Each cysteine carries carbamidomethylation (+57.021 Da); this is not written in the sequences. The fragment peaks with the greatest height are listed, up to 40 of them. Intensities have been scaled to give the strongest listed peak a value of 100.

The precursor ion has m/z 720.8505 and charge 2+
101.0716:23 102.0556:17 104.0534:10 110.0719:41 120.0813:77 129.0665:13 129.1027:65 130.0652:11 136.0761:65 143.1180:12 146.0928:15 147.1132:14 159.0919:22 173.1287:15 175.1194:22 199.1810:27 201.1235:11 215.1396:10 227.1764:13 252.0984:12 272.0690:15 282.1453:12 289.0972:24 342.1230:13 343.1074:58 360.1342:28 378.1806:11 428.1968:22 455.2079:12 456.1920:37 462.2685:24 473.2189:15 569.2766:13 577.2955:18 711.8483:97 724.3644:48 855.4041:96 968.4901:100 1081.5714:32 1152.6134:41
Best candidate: QCAIIMFDVTSR
Confidence in the match: very strong, 99%
Alternative assignments: none
Chemical formula: C61H101N17O19S2
Share of listed intensity explained: 72%
Species: Homo sapiens
Order not fixed by the main ion series: Q1-C2, V9-S11
Ions assigned: 101.0716 (a1), 104.0534 (Imm-M), 120.0813 (Imm-F), 173.1287 (VT-28 internal), 175.1194 (y1), 199.1810 (II-28 internal), 201.1235 (VT internal), 227.1764 (II internal), 272.0690 (b2-17), 289.0972 (b2), 342.1230 (b3-18), 343.1074 (b3-17), 360.1342 (b3), 455.2079 (b4-18), 456.1920 (b4-17), 462.2685 (y4), 473.2189 (b4), 569.2766 (b5-17), 577.2955 (y5), 711.8483 (p-18(2+)), 724.3644 (y6), 855.4041 (y7), 968.4901 (y8), 1081.5714 (y9), 1152.6134 (y10)

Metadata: Sample from Homo sapiens. Conditions of this sample: extract: K-GG peptide immunoprecipitation. Frag. method: HCD.